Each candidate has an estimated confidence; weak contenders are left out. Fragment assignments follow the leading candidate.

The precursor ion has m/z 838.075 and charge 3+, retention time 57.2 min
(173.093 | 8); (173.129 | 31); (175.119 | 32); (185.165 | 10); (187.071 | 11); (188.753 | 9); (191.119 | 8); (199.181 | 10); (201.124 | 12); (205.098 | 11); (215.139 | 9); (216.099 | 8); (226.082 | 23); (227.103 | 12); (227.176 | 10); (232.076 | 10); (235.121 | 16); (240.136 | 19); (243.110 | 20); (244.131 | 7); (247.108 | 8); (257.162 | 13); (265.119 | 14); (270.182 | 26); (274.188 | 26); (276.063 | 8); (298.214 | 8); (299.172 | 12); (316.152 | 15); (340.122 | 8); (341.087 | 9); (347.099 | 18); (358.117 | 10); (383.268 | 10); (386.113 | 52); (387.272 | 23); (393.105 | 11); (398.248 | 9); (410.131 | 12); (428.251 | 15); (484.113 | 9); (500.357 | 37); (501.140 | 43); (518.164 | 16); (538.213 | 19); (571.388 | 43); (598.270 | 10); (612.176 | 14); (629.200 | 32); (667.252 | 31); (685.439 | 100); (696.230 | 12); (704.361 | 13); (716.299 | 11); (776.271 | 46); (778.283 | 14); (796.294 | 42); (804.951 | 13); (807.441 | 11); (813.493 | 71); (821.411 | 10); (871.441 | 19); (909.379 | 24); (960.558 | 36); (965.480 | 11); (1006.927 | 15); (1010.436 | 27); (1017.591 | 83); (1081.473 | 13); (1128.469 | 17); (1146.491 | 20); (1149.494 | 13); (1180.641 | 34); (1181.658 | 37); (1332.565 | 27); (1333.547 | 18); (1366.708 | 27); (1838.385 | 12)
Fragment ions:
175.119: y1
187.071: int. GE
199.181: int. LI-CO
205.098: int. GF
226.082: b2
227.176: int. LI
243.110: int. QN
257.162: y2-NH3
274.188: y2
276.063: int. C[+57.0215]D
298.214: int. ALI
299.172: int. NAL
358.117: a3
386.113: b3
387.272: y3
428.251: int. EKLG
484.113: b4-NH3
500.357: y4
501.140: b4
518.164: int. NC[+57.0215]DQ
571.388: y5
612.176: b5-NH3
629.200: b5
685.439: y6
776.271: b6
813.493: y7
960.558: y8
1006.927: b17++
1017.591: y9
1128.469: b9-H2O
1146.491: b9
1180.641: y10
1332.565: b11
1366.708: y12
Peptide call: [-17.0265]-QNC[+57.0215]DQFEKLGEYGFQNALIVR - very high
Modifications: cyclisation to pyroglutamate on the N-terminus and carbamidomethylation on C3
Formula: C111H166N30O35S
Calculated monoisotopic mass: 2511.1853 Da
Share of listed intensity explained: 59%
Bonds covered: 16 of 20
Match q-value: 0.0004
From protein: Albumin (ALB, P02769)
Measured neutral mass: 2511.203 Da
Order not fixed by the main ion series: Q1-N2, E7-L9, G10-E11

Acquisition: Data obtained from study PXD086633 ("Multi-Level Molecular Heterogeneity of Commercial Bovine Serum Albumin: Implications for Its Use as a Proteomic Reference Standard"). Source organism: Bos taurus. Denatured in 6 M guanidine-HCl with DTT, alkylated with iodoacetamide, desalted, trypsin digested overnight (50:1), C18 desalted; 1 pmol analysed by nanoflow LC-MS/MS on a Q Exactive. Recorded for this sample: material: commercial serum albumin preparation; commercial source: Amersham/GE Healthcare; extract: reduced, carbamidomethylated, trypsin digest. The sample was digested using trypsin. Instrument and fragmentation method: Q Exactive, HCD.